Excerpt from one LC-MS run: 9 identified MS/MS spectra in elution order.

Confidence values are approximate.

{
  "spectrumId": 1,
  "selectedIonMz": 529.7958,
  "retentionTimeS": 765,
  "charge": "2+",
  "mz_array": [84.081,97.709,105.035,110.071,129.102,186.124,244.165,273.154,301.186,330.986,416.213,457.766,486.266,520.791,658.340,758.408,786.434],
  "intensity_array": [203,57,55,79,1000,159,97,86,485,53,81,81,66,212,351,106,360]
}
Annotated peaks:
244.165 → y2
301.186 → y3
416.213 → y4
658.340 → y6
786.434 → y7
457.766 → y8++
273.154 → b3
758.408 → b7
129.102 → y1-H2O
520.791 → prec-H2O++
186.124 → internal GK
84.081 → imm K-NH3
Candidate: SGKKLEDGPK
Probability correct: 0.99
Cleavages seen: 6 of 9
Precursor neutral mass: 1057.577 Da
Order not shown by the fragments: S1-G2, L5-E6, P9-K10

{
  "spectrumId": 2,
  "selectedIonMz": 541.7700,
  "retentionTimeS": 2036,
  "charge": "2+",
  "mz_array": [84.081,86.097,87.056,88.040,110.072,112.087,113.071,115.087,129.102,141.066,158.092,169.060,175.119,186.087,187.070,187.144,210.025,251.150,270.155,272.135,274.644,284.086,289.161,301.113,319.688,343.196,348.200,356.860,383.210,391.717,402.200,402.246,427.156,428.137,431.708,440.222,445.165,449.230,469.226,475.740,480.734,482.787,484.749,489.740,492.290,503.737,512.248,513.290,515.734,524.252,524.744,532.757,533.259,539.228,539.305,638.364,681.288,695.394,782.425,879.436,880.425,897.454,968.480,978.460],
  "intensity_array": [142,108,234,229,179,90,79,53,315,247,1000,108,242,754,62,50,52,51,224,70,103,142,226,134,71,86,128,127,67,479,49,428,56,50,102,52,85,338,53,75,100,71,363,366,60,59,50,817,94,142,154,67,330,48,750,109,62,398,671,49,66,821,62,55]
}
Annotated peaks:
175.119 → y1
289.161 → y2
402.246 → y3
539.305 → y4
319.688 → y5++
695.394 → y6
348.200 → y6++
782.425 → y7
391.717 → y7++
897.454 → y8
449.230 → y8++
968.480 → y9
484.749 → y9++
186.087 → b2
301.113 → b3
445.165 → b5
681.288 → b7
272.135 → y2-NH3
879.436 → y8-H2O
880.425 → y8-NH3
440.222 → y8-H2O++
475.740 → y9-H2O++
169.060 → b2-NH3
284.086 → b3-NH3
427.156 → b5-H2O
428.137 → b5-NH3
87.056 → a1
158.092 → a2
533.259 → prec-NH3++
187.070 → internal AD
251.150 → internal HL
86.097 → imm L/I
88.040 → imm D
110.072 → imm H
112.087 → imm R-NH3
Candidate: NADSGVHLNR
Probability correct: 0.99
Cleavages seen: 9 of 9
Precursor neutral mass: 1081.525 Da
Order not shown by the fragments: none

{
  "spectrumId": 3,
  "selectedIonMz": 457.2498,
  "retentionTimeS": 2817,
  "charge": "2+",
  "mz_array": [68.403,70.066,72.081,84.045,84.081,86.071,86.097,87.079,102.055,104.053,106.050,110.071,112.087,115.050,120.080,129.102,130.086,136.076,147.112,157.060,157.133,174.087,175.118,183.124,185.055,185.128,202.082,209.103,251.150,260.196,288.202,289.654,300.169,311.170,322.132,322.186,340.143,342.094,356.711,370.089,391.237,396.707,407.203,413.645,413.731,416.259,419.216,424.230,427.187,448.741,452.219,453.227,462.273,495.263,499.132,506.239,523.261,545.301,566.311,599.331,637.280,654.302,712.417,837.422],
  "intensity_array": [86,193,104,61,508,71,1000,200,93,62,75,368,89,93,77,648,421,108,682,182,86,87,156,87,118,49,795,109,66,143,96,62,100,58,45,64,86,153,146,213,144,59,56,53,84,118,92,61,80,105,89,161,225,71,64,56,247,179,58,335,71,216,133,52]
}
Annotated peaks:
147.112 → y1
260.196 → y2
391.237 → y3
462.273 → y4
599.331 → y5
300.169 → y5++
712.417 → y6
356.711 → y6++
413.731 → y7++
202.082 → b2
452.219 → b4
523.261 → b5
654.302 → b6
129.102 → y1-H2O
130.086 → y1-NH3
185.055 → b2-NH3
506.239 → b5-NH3
637.280 → b6-NH3
174.087 → a2
424.230 → a4
495.263 → a5
209.103 → internal HA
251.150 → internal LH
322.186 → internal LHA
340.143 → internal HAM
453.227 → internal LHAM
84.081 → imm K-NH3
86.097 → imm L/I
104.053 → imm M
110.071 → imm H
Candidate: SNLHAMIK
Probability correct: 0.99
Cleavages seen: 7 of 7
Precursor neutral mass: 912.485 Da
Order not shown by the fragments: none

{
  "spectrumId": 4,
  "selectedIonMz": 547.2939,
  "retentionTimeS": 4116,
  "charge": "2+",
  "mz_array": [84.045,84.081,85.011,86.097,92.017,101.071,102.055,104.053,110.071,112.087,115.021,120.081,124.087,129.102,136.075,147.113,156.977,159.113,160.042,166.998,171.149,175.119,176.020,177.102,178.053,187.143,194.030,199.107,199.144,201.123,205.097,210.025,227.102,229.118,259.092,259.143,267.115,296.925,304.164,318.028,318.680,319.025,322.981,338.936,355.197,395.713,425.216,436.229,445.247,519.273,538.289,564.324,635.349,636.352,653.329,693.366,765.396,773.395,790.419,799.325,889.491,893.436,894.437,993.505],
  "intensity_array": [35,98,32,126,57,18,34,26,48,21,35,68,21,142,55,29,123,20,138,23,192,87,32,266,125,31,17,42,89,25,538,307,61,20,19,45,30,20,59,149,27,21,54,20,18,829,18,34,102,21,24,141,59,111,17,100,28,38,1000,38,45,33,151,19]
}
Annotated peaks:
175.119 → y1
436.229 → y3
564.324 → y4
693.366 → y5
790.419 → y6
395.713 → y6++
889.491 → y7
445.247 → y7++
205.097 → b2
304.164 → b3
773.395 → y6-NH3
177.102 → a2
538.289 → prec-H2O++
199.107 → internal PE-CO
227.102 → internal PE
355.197 → internal PEK
84.045 → imm E-H2O
84.081 → imm K-NH3
102.055 → imm E
112.087 → imm R-NH3
120.081 → imm F
Candidate: GFVPEKNFR
Probability correct: 0.99
Cleavages seen: 6 of 8
Precursor neutral mass: 1092.573 Da
Order not shown by the fragments: G1-F2, N7-F8

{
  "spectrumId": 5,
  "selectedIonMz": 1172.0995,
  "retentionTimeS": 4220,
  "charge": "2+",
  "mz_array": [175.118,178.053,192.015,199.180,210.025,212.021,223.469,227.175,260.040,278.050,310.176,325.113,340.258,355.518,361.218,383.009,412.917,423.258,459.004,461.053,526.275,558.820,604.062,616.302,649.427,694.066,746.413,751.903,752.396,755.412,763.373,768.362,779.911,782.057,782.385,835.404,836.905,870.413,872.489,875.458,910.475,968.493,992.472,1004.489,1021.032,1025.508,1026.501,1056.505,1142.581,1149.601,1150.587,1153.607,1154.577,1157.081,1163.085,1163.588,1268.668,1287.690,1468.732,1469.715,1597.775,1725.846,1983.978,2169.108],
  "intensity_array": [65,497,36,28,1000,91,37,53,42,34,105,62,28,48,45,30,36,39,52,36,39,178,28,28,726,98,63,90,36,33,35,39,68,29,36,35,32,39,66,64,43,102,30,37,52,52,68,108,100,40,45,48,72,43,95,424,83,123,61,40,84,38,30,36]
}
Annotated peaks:
175.118 → y1
361.218 → y3
746.413 → y6
875.458 → y7
1004.489 → y8
1287.690 → y11
779.911 → y13++
1056.505 → b9
1468.732 → b13
1597.775 → b14
1163.085 → prec-H2O++
1163.588 → prec-NH3++
Candidate: SQQALQERDVAIEEKQEVSR
Probability correct: 0.90
Cleavages seen: 7 of 19
Precursor neutral mass: 2342.184 Da
Order not shown by the fragments: S1-E7, R8-D9, V10-I12, K15-E17, V18-S19

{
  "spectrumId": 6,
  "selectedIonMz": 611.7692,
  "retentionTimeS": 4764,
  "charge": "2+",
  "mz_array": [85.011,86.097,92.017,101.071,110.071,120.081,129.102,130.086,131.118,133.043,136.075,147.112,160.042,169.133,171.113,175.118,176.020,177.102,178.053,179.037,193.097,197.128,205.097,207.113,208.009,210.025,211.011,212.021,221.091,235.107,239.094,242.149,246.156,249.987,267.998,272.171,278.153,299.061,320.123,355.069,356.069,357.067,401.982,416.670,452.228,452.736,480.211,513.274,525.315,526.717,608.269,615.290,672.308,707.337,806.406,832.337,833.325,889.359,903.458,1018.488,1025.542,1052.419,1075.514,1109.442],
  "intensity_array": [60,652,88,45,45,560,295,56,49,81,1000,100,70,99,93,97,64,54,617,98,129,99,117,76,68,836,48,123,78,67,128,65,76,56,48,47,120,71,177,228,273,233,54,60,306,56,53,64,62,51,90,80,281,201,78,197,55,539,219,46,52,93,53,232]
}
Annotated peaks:
175.118 → y1
452.228 → y4
615.290 → y5
672.308 → y6
832.337 → y7
416.670 → y7++
889.359 → y8
1052.419 → y9
526.717 → y9++
1109.442 → y10
171.113 → b2
86.097 → imm L/I
133.043 → imm C(cam)
136.075 → imm Y
Candidate: LGYGC[Carbamidomethyl]GYGGYR
Probability correct: 0.99
Cleavages seen: 8 of 10
Precursor neutral mass: 1221.524 Da
Order not shown by the fragments: G8-Y10
Apparently also in the isolation window: FGDPVVQSDMK/2 at m/z 611.79, with y1 147.112, b2 205.097, y2 278.153, b3 320.123, y4 480.211, y5 608.269, y6 707.337, y7 806.406, y8 903.458, y9 1018.488

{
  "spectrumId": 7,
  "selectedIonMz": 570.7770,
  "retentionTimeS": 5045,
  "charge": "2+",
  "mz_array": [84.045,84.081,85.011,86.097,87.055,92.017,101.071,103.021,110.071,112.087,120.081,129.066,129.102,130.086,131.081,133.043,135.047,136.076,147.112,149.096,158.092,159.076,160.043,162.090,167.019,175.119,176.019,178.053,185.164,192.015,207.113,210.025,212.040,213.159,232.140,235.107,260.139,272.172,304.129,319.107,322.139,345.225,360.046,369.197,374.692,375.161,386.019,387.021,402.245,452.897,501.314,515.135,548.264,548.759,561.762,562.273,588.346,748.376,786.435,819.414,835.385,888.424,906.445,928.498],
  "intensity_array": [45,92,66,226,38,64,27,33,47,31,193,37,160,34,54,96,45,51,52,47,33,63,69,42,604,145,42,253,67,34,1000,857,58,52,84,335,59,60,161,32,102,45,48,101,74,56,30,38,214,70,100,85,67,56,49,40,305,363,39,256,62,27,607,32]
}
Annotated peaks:
175.119 → y1
232.140 → y2
345.225 → y3
402.245 → y4
501.314 → y5
588.346 → y6
748.376 → y7
374.692 → y7++
819.414 → y8
906.445 → y9
235.107 → b2
322.139 → b3
158.092 → y1-NH3
304.129 → b3-H2O
207.113 → a2
131.081 → internal SA-CO
159.076 → internal SA
319.107 → internal SAC[Carbamidomethyl]
86.097 → imm L/I
112.087 → imm R-NH3
120.081 → imm F
133.043 → imm C(cam)
Candidate: SFSAC[Carbamidomethyl]SVGLGR
Probability correct: 0.99
Cleavages seen: 9 of 10
Precursor neutral mass: 1139.539 Da
Order not shown by the fragments: S1-F2

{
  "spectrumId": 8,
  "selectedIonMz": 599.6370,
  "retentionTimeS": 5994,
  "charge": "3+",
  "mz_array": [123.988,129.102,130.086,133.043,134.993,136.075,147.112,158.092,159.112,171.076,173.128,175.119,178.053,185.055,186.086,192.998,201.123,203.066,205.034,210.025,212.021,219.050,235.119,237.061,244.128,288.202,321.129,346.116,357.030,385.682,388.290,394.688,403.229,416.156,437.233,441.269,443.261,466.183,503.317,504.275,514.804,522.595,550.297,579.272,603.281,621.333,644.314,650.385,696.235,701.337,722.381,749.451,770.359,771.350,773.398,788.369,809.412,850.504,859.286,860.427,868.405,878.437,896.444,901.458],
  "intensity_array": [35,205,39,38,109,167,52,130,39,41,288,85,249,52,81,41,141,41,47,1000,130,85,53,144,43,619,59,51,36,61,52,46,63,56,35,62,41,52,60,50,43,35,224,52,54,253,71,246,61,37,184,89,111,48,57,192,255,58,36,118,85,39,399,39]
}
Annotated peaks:
175.119 → y1
288.202 → y2
403.229 → y3
550.297 → y4
621.333 → y5
722.381 → y6
809.412 → y7
896.444 → y8
186.086 → b2
346.116 → b3
644.314 → b6
701.337 → b7
788.369 → b8
394.688 → b8++
901.458 → b9
878.437 → y8-H2O
770.359 → b8-H2O
385.682 → b8-H2O++
158.092 → a2
173.128 → internal SI-CO
201.123 → internal SI
244.128 → internal VGS
133.043 → imm C(cam)
Candidate: NAC[Carbamidomethyl]KAVGSISSTAFDIR
Probability correct: 0.99
Cleavages seen: 13 of 16
Precursor neutral mass: 1795.889 Da
Order not shown by the fragments: N1-A2, K4-V6
Apparently also in the isolation window: DDPHAC[Carbamidomethyl]YSTVFDKLK/3 at m/z 599.28, with y1 147.112, y3 388.290, y4 503.317, y5 650.385, b6 696.235, y6 749.451, y7 850.504

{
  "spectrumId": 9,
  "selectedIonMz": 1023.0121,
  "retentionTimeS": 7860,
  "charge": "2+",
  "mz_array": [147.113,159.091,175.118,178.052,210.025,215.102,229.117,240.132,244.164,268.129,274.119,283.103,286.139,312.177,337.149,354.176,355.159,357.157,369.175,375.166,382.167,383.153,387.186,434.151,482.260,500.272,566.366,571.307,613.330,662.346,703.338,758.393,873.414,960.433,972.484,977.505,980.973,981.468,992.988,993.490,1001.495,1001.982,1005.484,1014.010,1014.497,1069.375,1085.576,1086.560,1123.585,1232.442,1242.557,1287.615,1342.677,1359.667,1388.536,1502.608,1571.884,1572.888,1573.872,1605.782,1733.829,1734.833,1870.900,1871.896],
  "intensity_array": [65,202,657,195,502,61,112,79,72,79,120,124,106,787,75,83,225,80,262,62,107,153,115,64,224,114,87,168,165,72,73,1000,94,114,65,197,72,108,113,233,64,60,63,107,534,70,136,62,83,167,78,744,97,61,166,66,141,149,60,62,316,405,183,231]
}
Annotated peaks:
175.118 → y1
312.177 → y2
758.393 → y6
873.414 → y7
972.484 → y8
1085.576 → y9
1342.677 → y11
274.119 → b2
434.151 → b3
703.338 → b5
960.433 → b7
1287.615 → b10
1733.829 → b14
1870.900 → b15
1014.010 → prec-H2O++
1014.497 → prec-NH3++
215.102 → internal VD
229.117 → internal VE
286.139 → internal VDA
1734.833 → b14 M+1
1871.896 → b15 M+1
Candidate: LC[Carbamidomethyl]C[Carbamidomethyl]LRQELVDAFVEHR
Probability correct: 0.99
Cleavages seen: 9 of 15
Precursor neutral mass: 2044.010 Da
Order not shown by the fragments: L1-C2, L4-R5, Q6-E7, A11-E14

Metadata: Species listed for the study: Homo sapiens and Mus musculus. Proteins were proteolysed with trypsin. What were the spectra measured on? Q Exactive.